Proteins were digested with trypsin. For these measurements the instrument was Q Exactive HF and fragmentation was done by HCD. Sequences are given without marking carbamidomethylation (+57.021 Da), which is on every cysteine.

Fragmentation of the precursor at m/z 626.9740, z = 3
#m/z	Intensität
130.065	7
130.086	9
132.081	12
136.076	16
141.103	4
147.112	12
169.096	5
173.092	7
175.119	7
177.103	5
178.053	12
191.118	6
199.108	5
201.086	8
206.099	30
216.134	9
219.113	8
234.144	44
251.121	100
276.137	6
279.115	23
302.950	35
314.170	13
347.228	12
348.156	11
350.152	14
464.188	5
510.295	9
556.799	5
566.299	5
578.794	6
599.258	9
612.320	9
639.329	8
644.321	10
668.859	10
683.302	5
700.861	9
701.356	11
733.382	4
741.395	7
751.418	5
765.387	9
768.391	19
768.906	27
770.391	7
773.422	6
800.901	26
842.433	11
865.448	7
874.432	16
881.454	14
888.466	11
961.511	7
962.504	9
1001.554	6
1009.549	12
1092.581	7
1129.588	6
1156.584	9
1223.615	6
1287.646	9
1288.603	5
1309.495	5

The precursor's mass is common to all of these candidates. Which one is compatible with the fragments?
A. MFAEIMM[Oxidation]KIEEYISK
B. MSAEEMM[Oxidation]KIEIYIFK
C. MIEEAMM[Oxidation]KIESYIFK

The answer is A, MFAEIMM[Oxidation]KIEEYISK. Match counts for b and y ions: 17 for A, 2 for B and 2 for C.

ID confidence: 98%
Interpreted peaks: 130.086 = y1-NH3 | 136.076 = imm(Y) | 147.112 = y1 | 173.092 = internal-AE-CO | 191.118 = internal-FA-CO | 201.086 = internal-AE | 216.134 = y2-H2O | 219.113 = internal-FA | 234.144 = y2 | 251.121 = a2 | 276.137 = internal-M[Oxidation]K | 279.115 = b2 | 314.170 = internal-AEI | 347.228 = y3 | 348.156 = internal-FAE | 350.152 = b3 | 510.295 = y4 | 578.794 = y9^2+ | 612.320 = y10-CH4SO^2+ | 639.329 = y5 | 644.321 = y10^2+ | 668.859 = y11-CH4SO^2+ | 700.861 = y11^2+ | 733.382 = y12-CH4SO^2+ | 765.387 = y12^2+ | 800.901 = y13^2+ | 842.433 = y14-CH4SO^2+ | 874.432 = y14^2+ | 881.454 = y7 | 1009.549 = y8 | 1156.584 = y9 | 1287.646 = y10